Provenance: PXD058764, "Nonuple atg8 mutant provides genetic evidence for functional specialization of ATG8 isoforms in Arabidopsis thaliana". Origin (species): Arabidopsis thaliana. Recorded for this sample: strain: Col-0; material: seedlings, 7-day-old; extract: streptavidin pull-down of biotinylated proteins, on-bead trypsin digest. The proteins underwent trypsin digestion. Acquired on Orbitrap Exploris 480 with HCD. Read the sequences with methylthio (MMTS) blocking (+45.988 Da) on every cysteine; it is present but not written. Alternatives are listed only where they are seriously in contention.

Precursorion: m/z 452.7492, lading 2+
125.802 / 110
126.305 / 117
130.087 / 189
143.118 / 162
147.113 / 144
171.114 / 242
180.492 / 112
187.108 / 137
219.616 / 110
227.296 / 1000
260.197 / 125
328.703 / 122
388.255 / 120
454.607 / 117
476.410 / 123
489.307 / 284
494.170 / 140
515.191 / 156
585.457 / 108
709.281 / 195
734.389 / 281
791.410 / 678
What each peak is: {"147.113": "y1", "260.197": "y2", "388.255": "y4", "489.307": "y5", "734.389": "y7", "791.410": "y8", "171.114": "b2", "130.087": "y1-NH3", "143.118": "a2"}
Call: LGNMTGAIK
Chance of being right: 0.99
Also possible: -
Mods: none | Explained intensity: 47% | Cleavages seen: 6 of 8 | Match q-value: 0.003 | Measured neutral mass: 903.484 Da | Termini: one end was not made by the enzyme | Order not fixed by the main ion series: N3-M4, G6-A7